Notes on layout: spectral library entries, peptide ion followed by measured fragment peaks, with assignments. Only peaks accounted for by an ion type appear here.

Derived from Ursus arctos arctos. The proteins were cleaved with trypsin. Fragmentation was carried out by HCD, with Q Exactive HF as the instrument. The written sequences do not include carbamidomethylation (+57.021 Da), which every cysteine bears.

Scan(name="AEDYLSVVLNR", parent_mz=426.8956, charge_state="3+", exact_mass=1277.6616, mass=np.array([102.0555, 136.0758, 173.0922, 173.1286, 175.1192, 201.0886, 201.1233, 245.0773, 251.1024, 272.1351, 279.0959, 289.1620, 316.1139, 385.2187, 402.2461, 479.1765, 501.3147, 600.3845, 687.4169]), h=np.array([6, 100, 7, 14, 18, 7, 19, 4, 8, 7, 7, 10, 14, 4, 34, 3, 36, 8, 9]), assignment=["immonium E", "immonium Y", "a2", "int. LS-CO", "y1", "b2", "int. LS", "int. ED", "int. DY-CO", "y2-NH3", "int. DY", "y2", "b3", "y3-NH3", "y3", "b4", "y4", "y5", "y6"])
Confidence: 99%

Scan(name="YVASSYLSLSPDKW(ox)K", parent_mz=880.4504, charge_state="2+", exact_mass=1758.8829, mass=np.array([129.1024, 130.0865, 136.0757, 147.1125, 159.0755, 201.1226, 235.1440, 251.1019, 263.1391, 320.1247, 331.1757, 334.1756, 338.1334, 341.1816, 349.1885, 364.1858, 403.1956, 421.2083, 428.2146, 477.2851, 490.2263, 543.2574, 689.3616, 713.8574, 749.3866, 776.3932, 871.4403, 889.4788, 976.5104, 1089.5942, 1252.6531, 1339.6873, 1426.7241, 1479.7349, 1497.7600]), h=np.array([22, 8, 83, 9, 5, 7, 100, 4, 59, 9, 31, 16, 5, 29, 10, 4, 5, 4, 13, 20, 7, 11, 51, 5, 10, 41, 7, 17, 50, 29, 21, 18, 21, 6, 34]), assignment=["y1-H2O", "y1-NH3", "immonium Y", "y1", "int. AS", "int. LS", "a2", "int. SY", "b2", "int. SSY-H2O", "y2-H2O", "b3", "int. SSY", "int. PDK", "y2", "int. SYL", "b4-H2O", "b4", "int. SPDK", "y3", "b5-H2O", "int. PDKW(ox)", "y5", "y12++", "y13++", "y6", "prec-H2O++", "y7", "y8", "y9", "y10", "y11", "y12", "y13-H2O", "y13"])
Confidence: 90%

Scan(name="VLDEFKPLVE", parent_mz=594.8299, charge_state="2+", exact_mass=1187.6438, mass=np.array([84.0450, 84.0814, 86.0970, 102.0552, 120.0811, 130.0502, 148.0604, 183.1494, 185.1649, 211.1447, 213.1598, 217.0816, 226.1543, 229.1182, 245.0767, 247.1288, 276.1712, 310.2123, 328.1867, 339.2380, 358.1601, 392.1458, 438.3081, 457.2685, 505.2258, 585.3635, 714.4121, 732.4278, 829.4480, 843.4606, 861.4678, 942.5248, 976.4980]), h=np.array([8, 16, 76, 6, 25, 7, 23, 8, 100, 14, 32, 3, 3, 8, 21, 15, 20, 16, 8, 4, 6, 11, 9, 35, 4, 14, 4, 8, 11, 5, 6, 10, 21]), assignment=["immonium E-H2O", "immonium K-NH3", "immonium L/I", "immonium E", "immonium F", "y1-H2O", "y1", "int. PL-CO", "a2", "int. PL", "b2", "int. DE-CO", "int. KP", "y2-H2O", "int. DE", "y2", "int. FK", "int. PLV", "b3", "int. KPL", "int. LDE", "int. DEF", "int. KPLV", "y4", "int. LDEF", "y5", "y6-H2O", "y6", "b7", "y7-H2O", "y7", "b8", "y8"])
Confidence: 99%